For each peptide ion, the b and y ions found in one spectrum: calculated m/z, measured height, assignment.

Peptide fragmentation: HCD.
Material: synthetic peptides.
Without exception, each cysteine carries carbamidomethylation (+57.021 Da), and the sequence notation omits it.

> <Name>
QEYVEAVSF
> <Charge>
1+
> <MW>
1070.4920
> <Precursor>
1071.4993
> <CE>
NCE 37
ProductMz|abundance|label
166.086|35|y1
253.118|102|y2
258.108|1000|b2
421.172|861|b3
520.240|68|b4
649.283|42|b5
720.320|25|b6
END

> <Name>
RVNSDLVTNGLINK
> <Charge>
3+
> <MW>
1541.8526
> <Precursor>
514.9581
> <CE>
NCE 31
ProductMz|abundance|label
131.081|12|y2++
147.113|122|y1
261.156|178|y2
286.643|26|b5++
329.698|11|y6++
343.185|20|b6++
370.220|29|b3
374.240|149|y3
380.222|30|y7++
429.756|11|y8++
443.243|81|b8++
457.252|33|b4
487.324|31|y4
528.775|51|b10++
544.345|193|y5
572.279|791|b5
658.388|215|y6
685.363|1000|b6
693.883|36|y13++
759.436|538|y7
784.431|258|b7
858.504|77|y8
885.479|21|b8
1056.543|23|b10
1169.627|8|b11
END

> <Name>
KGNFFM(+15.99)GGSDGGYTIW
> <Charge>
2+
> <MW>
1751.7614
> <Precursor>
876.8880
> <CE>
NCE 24
ProductMz|abundance|label
186.124|19|b2
205.097|686|y1
300.167|37|b3
318.181|740|y2
419.229|80|y3
447.235|112|b4
529.224|12|b10++
557.735|23|b11++
582.292|16|y4
586.245|125|b12++
594.303|160|b5
667.777|294|b13++
718.301|1000|b14++
741.339|229|b6
774.843|158|b15++
798.360|40|b7
811.362|10|y7
855.382|58|b8
942.414|73|b9
1012.437|32|y10
1057.441|128|b10
1114.462|101|b11
1159.472|12|y11
1171.484|238|b12
1306.541|25|y12
1334.547|339|b13
1435.595|537|b14
1548.679|209|b15
END

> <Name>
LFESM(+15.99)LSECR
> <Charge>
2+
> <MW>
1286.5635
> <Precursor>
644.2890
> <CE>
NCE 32
ProductMz|abundance|label
175.119|236|y1
261.160|839|b2
335.150|383|y2
390.202|132|b3
406.175|28|y6++
449.691|52|y7++
464.192|277|y3
551.224|1000|y4
587.747|88|y9++
624.270|31|b5
664.308|698|y5
811.344|229|y6
898.376|849|y7
1027.418|926|y8
1174.487|196|y9
END

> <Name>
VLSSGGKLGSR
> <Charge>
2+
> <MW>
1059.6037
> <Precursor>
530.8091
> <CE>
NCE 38
ProductMz|abundance|label
175.119|97|y1
213.160|186|b2
280.679|11|y5++
300.192|19|b3
309.190|16|y6++
319.172|86|y3
337.701|56|y7++
381.217|132|y8++
424.733|356|y9++
432.257|94|y4
481.275|201|y10++
560.352|14|y5
617.373|68|y6
674.394|194|y7
761.426|268|y8
848.458|1000|y9
961.543|104|y10
END